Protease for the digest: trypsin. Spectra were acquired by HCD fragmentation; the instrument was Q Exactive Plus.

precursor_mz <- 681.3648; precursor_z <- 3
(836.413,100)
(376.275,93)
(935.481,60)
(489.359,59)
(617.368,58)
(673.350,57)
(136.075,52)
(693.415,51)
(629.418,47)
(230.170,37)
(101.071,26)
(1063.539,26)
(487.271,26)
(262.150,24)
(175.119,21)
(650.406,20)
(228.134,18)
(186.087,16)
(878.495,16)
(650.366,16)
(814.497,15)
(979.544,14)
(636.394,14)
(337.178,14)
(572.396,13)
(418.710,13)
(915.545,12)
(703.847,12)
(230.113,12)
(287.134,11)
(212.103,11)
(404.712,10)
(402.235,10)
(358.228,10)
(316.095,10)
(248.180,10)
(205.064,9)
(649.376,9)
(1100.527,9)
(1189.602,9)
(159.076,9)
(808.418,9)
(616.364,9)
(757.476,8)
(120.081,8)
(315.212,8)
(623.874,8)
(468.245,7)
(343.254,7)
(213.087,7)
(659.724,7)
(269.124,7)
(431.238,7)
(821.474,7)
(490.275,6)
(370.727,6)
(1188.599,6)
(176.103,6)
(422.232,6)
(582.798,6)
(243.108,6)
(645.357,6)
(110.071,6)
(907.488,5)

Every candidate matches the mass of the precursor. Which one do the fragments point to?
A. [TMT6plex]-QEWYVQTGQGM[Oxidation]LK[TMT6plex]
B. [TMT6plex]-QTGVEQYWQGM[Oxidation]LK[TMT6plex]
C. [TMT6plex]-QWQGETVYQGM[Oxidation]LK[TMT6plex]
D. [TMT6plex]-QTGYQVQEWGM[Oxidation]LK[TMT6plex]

Candidate A. Matched b and y fragment ions: 14 for A, 6 for B, 6 for C and 5 for D.

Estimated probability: 0.99
Peak identities: 376.275 is y1 +K[TMT6plex] | 489.359 is y2 +L | 636.394 is y3 +M[Oxidation] | 693.415 is y4 +G | 821.474 is y5 +Q | 878.495 is y6 +G | 979.544 is y7 +T | 490.275 is y7²⁺ | 358.228 is b1 +[TMT6plex]-Q | 487.271 is b2 +E | 673.350 is b3 +W | 836.413 is b4 +Y | 935.481 is b5 +V | 1063.539 is b6 +Q | 572.396 is y3-CH4SO | 629.418 is y4-CH4SO | 757.476 is y5-CH4SO | 814.497 is y6-CH4SO | 431.238 is y6-NH3²⁺ | 915.545 is y7-CH4SO | 645.357 is a3 | 808.418 is a4 | 907.488 is a5 | 159.076 is int(TG) | 186.087 is int(GQ) | 205.064 is int(GM[Oxidation]) | 212.103 is int(QT-H2O) | 228.134 is int(VQ) | 230.113 is int(QT) | 243.108 is int(GQG) | 269.124 is int(QTG-H2O) | 287.134 is int(QTG) | 101.071 is Q immonium | 136.075 is Y immonium | 230.170 is tag ion